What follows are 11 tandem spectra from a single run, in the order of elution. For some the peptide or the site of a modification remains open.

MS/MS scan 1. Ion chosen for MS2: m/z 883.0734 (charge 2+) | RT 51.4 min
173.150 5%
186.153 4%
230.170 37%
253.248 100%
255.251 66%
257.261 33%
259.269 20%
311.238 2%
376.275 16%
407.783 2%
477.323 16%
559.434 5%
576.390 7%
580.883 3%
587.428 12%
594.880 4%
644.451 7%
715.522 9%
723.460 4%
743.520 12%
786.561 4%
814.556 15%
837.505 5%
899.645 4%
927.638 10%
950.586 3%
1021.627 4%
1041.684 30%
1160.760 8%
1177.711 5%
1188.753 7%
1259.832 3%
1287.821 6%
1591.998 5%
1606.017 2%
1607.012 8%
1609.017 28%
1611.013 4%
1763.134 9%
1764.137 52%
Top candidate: [+229.1629]-K[+229.1629]GVAINFVTK[+229.1629] at M+1 (prob. 99%)
Formula: C74[13C]12H145N16[15N]3O19
Share of listed intensity explained: 49%
Cleavages seen: 9 of 9
Source protein: RNA helicase (KIW84_013648, Q8H1A5)
Position in protein: 376-385
Neutral mass: 1764.132 Da (M+1 peak)
Peak labels:
- intact tag, 230.170
- y1, 376.275
- y2, 477.323
- a1, 559.434
- y3, 576.390
- b1, 587.428
- b7(2+), 594.880
- b2, 644.451
- a3, 715.522
- y4, 723.460
- b3, 743.520
- a4, 786.561
- b4, 814.556
- y5, 837.505
- a5, 899.645
- b5, 927.638
- y6, 950.586
- y7, 1021.627
- b6, 1041.684
- a7, 1160.760
- y9, 1177.711
- b7, 1188.753
- a8, 1259.832
- b8, 1287.821
- p, 1764.137

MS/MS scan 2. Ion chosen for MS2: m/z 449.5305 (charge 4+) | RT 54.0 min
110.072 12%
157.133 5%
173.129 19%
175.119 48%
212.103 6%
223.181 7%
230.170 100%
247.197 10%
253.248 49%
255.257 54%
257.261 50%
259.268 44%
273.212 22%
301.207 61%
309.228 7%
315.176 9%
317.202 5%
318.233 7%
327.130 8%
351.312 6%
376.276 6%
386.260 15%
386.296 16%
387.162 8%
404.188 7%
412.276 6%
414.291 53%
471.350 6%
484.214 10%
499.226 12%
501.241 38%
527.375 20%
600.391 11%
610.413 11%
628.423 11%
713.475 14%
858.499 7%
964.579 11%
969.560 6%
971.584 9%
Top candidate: [+229.1629]-SVIALHNLINNK[+229.1629] at M+1 (prob. 45%); something else (prob. 55%)
Neutral mass: 1794.093 Da (M+1 peak)
Peak labels:
- imm H, 110.072
- intact tag, 230.170
- b1, 317.202
- y1, 376.276
- b4, 600.391
- b5, 713.475
- b7, 964.579

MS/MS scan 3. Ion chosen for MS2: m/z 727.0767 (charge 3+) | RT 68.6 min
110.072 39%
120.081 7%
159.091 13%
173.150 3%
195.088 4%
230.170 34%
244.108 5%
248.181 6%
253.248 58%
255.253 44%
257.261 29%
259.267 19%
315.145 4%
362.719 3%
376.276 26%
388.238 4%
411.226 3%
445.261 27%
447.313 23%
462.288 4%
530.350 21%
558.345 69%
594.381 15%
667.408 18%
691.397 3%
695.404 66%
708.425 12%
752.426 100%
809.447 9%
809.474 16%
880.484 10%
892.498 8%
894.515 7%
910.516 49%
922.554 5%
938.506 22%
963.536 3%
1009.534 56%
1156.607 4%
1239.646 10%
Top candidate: [+229.1629]-SAGLHGWAFTLTNFAK[+229.1629] (prob. 99%)
Formula: C97[13C]8H157N23[15N]2O25
Share of listed intensity explained: 70%
Cleavages seen: 14 of 15
Neutral mass: 2178.208 Da
Peak labels:
- imm H, 110.072
- imm F, 120.081
- imm W, 159.091
- internal HG, 195.088
- intact tag, 230.170
- internal GW, 244.108
- internal GWA, 315.145
- y1, 376.276
- b2, 388.238
- b3, 445.261
- y2, 447.313
- a4, 530.350
- b4, 558.345
- y3, 594.381
- a5, 667.408
- y4-NH3, 691.397
- b5, 695.404
- y4, 708.425
- b6, 752.426
- y5, 809.474
- y6, 922.554
- b7, 938.506
- b8, 1009.534
- b9, 1156.607
- b10-H2O, 1239.646

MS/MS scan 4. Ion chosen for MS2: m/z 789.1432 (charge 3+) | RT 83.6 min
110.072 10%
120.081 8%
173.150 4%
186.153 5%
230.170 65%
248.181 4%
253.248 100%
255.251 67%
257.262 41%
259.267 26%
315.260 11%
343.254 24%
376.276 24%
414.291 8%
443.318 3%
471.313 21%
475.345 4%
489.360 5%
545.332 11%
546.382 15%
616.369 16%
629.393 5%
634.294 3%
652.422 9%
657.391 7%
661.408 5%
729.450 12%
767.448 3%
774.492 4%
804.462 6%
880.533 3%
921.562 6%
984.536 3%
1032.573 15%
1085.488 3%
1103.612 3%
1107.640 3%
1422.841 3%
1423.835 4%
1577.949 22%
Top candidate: [+229.1629]-LAMAIPDK[+229.1629]WIDYLK[+229.1629] at M+1 (prob. 99%)
Formula: C104[13C]12H185N20[15N]3O26S
Share of listed intensity explained: 33%
Cleavages seen: 10 of 13
Neutral mass: 2364.408 Da (M+1 peak)
Peak labels:
- intact tag, 230.170
- a1, 315.260
- b1, 343.254
- y1, 376.276
- b2, 414.291
- y2, 489.360
- b3, 545.332
- b4, 616.369
- y3, 652.422
- b5, 729.450
- y4, 767.448
- y5, 880.533
- internal PDK[+229.1629]WID, 984.536

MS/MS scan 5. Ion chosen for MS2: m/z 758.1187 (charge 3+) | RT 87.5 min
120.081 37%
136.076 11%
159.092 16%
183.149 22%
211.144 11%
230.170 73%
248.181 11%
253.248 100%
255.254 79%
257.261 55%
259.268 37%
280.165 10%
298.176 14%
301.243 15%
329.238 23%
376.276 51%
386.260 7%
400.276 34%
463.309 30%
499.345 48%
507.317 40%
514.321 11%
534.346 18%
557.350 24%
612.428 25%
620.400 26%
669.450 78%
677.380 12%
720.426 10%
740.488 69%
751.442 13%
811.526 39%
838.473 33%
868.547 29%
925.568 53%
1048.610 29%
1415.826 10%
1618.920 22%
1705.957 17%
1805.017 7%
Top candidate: [+229.1629]-VAVLGAAGGIGQPLSMLMK[+229.1629] at M+1 (prob. 99%)
Formula: C96[13C]8H181N23[15N]2O26S2
Share of listed intensity explained: 59%
Cleavages seen: 15 of 18
Source protein: Malate dehydrogenase (KIW84_025062, A0A9D4YJF5)
Position in protein: 49-67
Neutral mass: 2271.334 Da (M+1 peak)
Peak labels:
- internal PL-CO, 183.149
- internal PL, 211.144
- intact tag, 230.170
- internal PLS-H2O, 280.165
- internal PLS, 298.176
- a1, 301.243
- b1, 329.238
- y1, 376.276
- b2, 400.276
- b3, 499.345
- y2, 507.317
- b4, 612.428
- y3, 620.400
- b5, 669.450
- b6, 740.488
- y4, 751.442
- b7, 811.526
- y5, 838.473
- b8, 868.547
- b9, 925.568
- y7, 1048.610

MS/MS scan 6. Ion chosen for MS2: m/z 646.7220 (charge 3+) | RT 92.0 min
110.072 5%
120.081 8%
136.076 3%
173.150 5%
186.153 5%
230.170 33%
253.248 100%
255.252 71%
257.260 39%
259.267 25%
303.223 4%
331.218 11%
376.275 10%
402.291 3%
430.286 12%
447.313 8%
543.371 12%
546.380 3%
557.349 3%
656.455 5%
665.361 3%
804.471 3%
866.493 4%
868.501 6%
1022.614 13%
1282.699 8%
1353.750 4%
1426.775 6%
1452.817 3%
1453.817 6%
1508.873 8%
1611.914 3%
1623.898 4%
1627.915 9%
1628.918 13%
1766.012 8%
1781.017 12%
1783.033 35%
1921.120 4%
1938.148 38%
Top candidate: [+229.1629]-TVLIMELINNVAK[+229.1629] with a sodium ion in place of a proton (+21.982 Da); the site is not settled (prob. 90%)
Neutral mass: 1937.144 Da
Peak labels:
- intact tag, 230.170
- a1, 303.223
- b1, 331.218
- y1, 376.275
- a2, 402.291
- b2, 430.286
- y2, 447.313
- b3, 543.371
- y3, 546.380
- b4, 656.455
- y12(2+), 804.471
- y9, 1282.699
- y11, 1508.873
- p, 1938.148

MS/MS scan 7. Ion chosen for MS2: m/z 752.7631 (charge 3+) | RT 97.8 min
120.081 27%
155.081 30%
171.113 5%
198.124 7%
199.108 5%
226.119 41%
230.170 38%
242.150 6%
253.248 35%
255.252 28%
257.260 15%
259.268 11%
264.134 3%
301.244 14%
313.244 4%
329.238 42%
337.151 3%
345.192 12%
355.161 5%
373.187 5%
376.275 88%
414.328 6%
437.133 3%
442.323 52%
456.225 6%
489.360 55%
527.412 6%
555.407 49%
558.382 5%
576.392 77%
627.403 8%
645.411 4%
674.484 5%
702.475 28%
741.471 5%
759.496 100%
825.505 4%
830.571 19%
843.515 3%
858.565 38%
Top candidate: [+229.1629]-VIIFGVPGAFTPTC[+47.9847]SLK[+229.1629] (prob. 35%); something else (prob. 65%)
Neutral mass: 2255.267 Da
Peak labels:
- imm F, 120.081
- internal PG, 155.081
- internal TP-CO, 171.113
- internal TP, 199.108
- internal PGA, 226.119
- intact tag, 230.170
- a1, 301.244
- b1, 329.238
- internal PGAF, 373.187
- y1, 376.275
- a2, 414.328
- internal PTC[+47.9847]S, 437.133
- b2, 442.323
- y2, 489.360
- a3, 527.412
- b3, 555.407
- y3-H2O, 558.382
- y3, 576.392
- a4, 674.484
- b4, 702.475
- b5, 759.496
- a6, 830.571
- b6, 858.565

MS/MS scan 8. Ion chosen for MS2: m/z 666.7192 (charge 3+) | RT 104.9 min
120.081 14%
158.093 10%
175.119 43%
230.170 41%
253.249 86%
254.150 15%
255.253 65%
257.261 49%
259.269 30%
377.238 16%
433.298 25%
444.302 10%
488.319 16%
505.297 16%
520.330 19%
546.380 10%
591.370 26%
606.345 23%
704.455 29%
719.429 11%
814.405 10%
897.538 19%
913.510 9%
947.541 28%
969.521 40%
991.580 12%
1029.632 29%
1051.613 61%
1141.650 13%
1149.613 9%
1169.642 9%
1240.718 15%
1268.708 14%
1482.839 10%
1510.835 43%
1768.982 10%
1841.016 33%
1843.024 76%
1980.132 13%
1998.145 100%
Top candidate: [+229.1629]-FQTLIDLSVIEILSR, carrying a sodium ion in place of a proton (+21.982 Da) at an undetermined site (prob. 90%)
Neutral mass: 1997.136 Da
Peak labels:
- imm F, 120.081
- y1-NH3, 158.093
- y1, 175.119
- intact tag, 230.170
- b1, 377.238
- y4, 488.319
- b2, 505.297
- b3, 606.345
- b4, 719.429
- b6, 969.521
- y9, 1029.632
- a8, 1141.650
- y10-NH3, 1149.613
- b8, 1169.642
- a9, 1240.718
- b9, 1268.708
- a11, 1482.839
- b11, 1510.835
- p, 1998.145

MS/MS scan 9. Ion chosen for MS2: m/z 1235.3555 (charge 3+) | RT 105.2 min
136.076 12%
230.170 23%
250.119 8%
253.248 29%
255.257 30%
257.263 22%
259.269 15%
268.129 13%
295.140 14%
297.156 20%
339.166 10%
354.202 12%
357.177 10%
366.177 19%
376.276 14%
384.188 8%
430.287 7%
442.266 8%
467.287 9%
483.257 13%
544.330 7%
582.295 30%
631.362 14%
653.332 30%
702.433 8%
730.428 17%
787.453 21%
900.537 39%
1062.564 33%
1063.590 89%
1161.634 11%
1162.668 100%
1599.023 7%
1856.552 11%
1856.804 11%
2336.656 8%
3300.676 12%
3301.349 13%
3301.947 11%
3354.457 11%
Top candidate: [+229.1629]-SINSVGLYVPGGTAVLPSTALMLAVPAQIAGC[+45.9877]K[+229.1629] at M+1 (prob. 90%)
Source protein: Histidinol dehydrogenase, chloroplastic (KIW84_014580, A0A9D5BNL5)
Position in protein: 163-195
Neutral mass: 3703.045 Da (M+1 peak)
Peak labels:
- imm Y, 136.076
- intact tag, 230.170
- internal PAQ, 297.156
- internal PSTA, 357.177
- y1, 376.276
- internal PGGTA, 384.188
- b2, 430.287
- y7(2+), 483.257
- b3, 544.330
- y3, 582.295
- b4, 631.362
- y4, 653.332
- a5, 702.433
- b5, 730.428
- b6, 787.453
- b7, 900.537
- y8, 1062.564
- b8, 1063.590
- y9, 1161.634
- b9, 1162.668

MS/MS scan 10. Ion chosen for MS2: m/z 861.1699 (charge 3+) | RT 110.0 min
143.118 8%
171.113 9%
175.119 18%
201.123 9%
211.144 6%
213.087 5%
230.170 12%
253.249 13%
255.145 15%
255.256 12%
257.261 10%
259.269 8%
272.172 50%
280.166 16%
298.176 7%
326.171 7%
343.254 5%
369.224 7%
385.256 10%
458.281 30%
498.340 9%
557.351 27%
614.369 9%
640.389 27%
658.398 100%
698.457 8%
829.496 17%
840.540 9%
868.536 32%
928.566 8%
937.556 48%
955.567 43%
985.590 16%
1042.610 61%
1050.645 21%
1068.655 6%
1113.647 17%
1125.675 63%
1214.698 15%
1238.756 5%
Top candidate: [+229.1629]-LDVTPLSLGLETAGGVMTVLIPR (prob. 99%)
Formula: C113[13C]4H202N27[15N]O34S
Share of listed intensity explained: 91%
Cleavages seen: 20 of 22
Neutral mass: 2580.488 Da
Peak labels:
- internal LG-CO, 143.118
- internal LG, 171.113
- y1, 175.119
- internal VT, 201.123
- internal PL, 211.144
- intact tag, 230.170
- y2-NH3, 255.145
- y2, 272.172
- internal VTP-H2O, 280.166
- internal VTP, 298.176
- b1, 343.254
- y3, 385.256
- b2, 458.281
- y4, 498.340
- b3, 557.351
- b4-H2O, 640.389
- b4, 658.398
- y6, 698.457
- y7, 829.496
- a6, 840.540
- b6, 868.536
- y8, 928.566
- b7-H2O, 937.556
- b7, 955.567
- y9, 985.590
- y10, 1042.610
- b8-H2O, 1050.645
- b8, 1068.655
- y11, 1113.647
- b9, 1125.675
- y12, 1214.698
- b10, 1238.756

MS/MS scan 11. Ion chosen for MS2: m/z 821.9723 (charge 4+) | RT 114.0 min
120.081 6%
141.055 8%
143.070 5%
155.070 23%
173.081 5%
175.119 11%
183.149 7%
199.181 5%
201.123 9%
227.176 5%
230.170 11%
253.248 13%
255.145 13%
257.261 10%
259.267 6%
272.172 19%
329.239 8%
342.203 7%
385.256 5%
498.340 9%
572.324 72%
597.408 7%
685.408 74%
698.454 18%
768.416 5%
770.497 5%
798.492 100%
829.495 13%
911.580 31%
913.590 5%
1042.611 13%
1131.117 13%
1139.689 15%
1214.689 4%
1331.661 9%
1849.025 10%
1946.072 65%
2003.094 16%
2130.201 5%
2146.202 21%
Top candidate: [+229.1629]-VQDLLLLDVTPLSLGLETAGGVMTVLIPR with a sodium ion in place of a proton (+21.982 Da) (unlocalised) (prob. 90%)
Neutral mass: 3283.860 Da
Peak labels:
- y1, 175.119
- internal LL-CO, 199.181
- internal VT, 201.123
- internal LL, 227.176
- intact tag, 230.170
- y2-NH3, 255.145
- y2, 272.172
- b1, 329.239
- internal DLL, 342.203
- y3, 385.256
- y4, 498.340
- b3, 572.324
- y5, 597.408
- b4, 685.408
- y6, 698.454
- y15(2+), 768.416
- a5, 770.497
- b5, 798.492
- y7, 829.495
- b6, 911.580
- y10, 1042.611
- y22(2+), 1131.117
- b8, 1139.689
- y12, 1214.689
- y18, 1849.025
- y19, 1946.072
- y21, 2146.202

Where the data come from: Organism of origin: Lathyrus oleraceus subsp. oleraceus. Protease for the digest: trypsin. Instrument | Q Exactive.